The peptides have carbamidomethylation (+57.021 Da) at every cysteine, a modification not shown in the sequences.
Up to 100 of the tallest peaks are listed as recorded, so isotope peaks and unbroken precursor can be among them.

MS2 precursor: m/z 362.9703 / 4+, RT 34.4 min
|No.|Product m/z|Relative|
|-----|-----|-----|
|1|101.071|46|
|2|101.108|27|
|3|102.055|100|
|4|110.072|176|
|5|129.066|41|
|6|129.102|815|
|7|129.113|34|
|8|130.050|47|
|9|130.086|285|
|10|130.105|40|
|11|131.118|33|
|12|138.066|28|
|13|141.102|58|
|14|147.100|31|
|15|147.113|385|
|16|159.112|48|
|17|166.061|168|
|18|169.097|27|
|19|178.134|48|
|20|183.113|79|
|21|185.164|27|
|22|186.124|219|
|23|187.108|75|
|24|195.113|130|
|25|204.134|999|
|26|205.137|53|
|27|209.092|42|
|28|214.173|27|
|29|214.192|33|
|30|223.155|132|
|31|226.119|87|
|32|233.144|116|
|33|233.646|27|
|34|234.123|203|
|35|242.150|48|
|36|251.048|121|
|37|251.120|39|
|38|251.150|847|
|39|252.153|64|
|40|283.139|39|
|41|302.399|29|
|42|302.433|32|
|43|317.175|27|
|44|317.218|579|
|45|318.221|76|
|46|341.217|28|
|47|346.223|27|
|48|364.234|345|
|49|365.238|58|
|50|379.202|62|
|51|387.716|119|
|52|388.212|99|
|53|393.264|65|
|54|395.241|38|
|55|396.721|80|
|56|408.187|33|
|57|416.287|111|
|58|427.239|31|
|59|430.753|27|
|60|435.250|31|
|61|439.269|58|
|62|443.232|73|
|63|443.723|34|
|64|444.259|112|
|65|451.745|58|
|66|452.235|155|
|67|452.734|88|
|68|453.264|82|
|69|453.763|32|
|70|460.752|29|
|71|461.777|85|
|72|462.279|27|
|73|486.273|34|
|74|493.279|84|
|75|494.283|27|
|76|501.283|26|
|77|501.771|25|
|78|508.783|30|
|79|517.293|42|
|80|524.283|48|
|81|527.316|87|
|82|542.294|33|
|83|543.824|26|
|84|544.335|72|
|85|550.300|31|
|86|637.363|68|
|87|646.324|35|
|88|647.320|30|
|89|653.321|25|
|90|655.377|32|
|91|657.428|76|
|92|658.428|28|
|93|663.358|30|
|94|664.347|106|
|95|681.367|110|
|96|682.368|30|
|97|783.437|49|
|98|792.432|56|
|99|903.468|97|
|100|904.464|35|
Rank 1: LHLEGNKLQVLGK
ID confidence: 99%
Other contenders: none close
Molecular formula: C65H113N19O18
Precursor error: +0.7 ppm
Protein's organism: Homo sapiens
Order taken from the database: L1-H2, L3-E4
Peak identities: Imm-Q at 101.071 | Imm-K at 101.108 | Imm-E at 102.055 | Imm-H at 110.072 | y1-H2O at 129.102 | y1-NH3 at 130.086 | y1 at 147.113 | y3++ at 159.112 | y2-H2O at 186.124 | y2-NH3 at 187.108 | y2 at 204.134 | y2 13C at 205.137 | a2 at 223.155 | LQ internal at 242.150 | b2 at 251.150 | b2 13C at 252.153 | y3 at 317.218 | y3 13C at 318.221 | LQV internal at 341.217 | b3-H2O at 346.223 | b7-H2O++ at 387.716 | b7-NH3++ at 388.212 | y7++ at 393.264 | b7++ at 396.721 | y4 at 416.287 | b8-H2O++ at 444.259 | b8++ at 453.264 | b8++ 13C at 453.763 | b4 at 493.279 | b4 13C at 494.283 | b9-NH3++ at 508.783 | b9++ at 517.293 | y5-NH3 at 527.316 | b5 at 550.300 | b6-H2O at 646.324 | y6 at 657.428 | y6 13C at 658.428 | b6 at 664.347 | b7 at 792.432

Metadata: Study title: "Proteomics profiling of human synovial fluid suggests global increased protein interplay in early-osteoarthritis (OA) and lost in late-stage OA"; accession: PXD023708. Origin (species): Homo sapiens. Conditions of this sample: material: synovial fluid; clinical group: knee osteoarthritis. Cleaved with trypsin. Acquisition details: instrument Q Exactive HF-X, fragmentation HCD.